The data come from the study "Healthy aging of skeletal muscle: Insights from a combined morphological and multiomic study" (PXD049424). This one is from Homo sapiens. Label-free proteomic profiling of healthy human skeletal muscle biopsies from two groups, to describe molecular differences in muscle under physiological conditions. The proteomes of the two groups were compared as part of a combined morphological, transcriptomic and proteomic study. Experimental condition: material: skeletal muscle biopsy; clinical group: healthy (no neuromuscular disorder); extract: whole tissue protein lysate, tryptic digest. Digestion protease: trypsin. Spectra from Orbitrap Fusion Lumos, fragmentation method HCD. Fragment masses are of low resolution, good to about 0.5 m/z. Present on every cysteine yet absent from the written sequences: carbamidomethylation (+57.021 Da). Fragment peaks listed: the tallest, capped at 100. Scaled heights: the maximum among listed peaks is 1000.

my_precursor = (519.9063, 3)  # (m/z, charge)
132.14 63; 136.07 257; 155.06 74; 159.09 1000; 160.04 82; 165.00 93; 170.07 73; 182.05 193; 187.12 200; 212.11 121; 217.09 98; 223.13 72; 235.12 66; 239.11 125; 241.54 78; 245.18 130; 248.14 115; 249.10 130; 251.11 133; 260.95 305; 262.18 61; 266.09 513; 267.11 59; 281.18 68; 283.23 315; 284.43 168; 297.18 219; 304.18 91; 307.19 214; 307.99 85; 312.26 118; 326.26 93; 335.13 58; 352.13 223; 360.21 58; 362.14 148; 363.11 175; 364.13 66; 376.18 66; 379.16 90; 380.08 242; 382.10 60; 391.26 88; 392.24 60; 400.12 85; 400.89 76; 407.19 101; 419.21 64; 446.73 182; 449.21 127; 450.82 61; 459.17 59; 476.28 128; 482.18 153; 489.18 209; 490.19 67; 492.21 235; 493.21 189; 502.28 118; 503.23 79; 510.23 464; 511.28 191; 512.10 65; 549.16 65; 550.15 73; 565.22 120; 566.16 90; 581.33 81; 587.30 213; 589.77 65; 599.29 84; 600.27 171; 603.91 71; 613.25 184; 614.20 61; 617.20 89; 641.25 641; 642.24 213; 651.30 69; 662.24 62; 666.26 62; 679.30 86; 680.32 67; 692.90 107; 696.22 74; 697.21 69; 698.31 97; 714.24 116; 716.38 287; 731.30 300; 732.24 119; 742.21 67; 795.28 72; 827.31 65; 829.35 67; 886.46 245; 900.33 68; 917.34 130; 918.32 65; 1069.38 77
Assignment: AGHPFMWNQHLGY (99%)
Modified residues: none
Theoretical neutral mass: 1556.6983 Da
Precursor error: -0.8 ppm
Bond coverage: 10 of 12
Taxon: Homo sapiens
Neutral mass: 1556.697 Da
Cleavage: one end was not made by the enzyme
Order not fixed by the main ion series: A1-H3
Matched peaks: Imm-Y = 136.07 | Imm-W = 159.09 | y1 = 182.05 | y2 = 239.11 | y4 2+ = 245.18 | b3 = 266.09 | b6-H2O 2+ = 312.26 | y3 = 352.13 | b4 = 363.11 | y7 2+ = 459.17 | a5 = 482.18 | y4 = 489.18 | y4 13C = 490.19 | b5-H2O = 492.21 | b5 = 510.23 | b5 13C = 511.28 | y5-H2O = 599.29 | y5-NH3 = 600.27 | b10 2+ = 603.91 | y5 = 617.20 | b6 = 641.25 | b6 13C = 642.24 | b11-H2O 2+ = 651.30 | y6-NH3 = 714.24 | y6 = 731.30 | y6 13C = 732.24 | b7 = 827.31 | y7-NH3 = 900.33 | y7 = 917.34 | y7 13C = 918.32 | b9 = 1069.38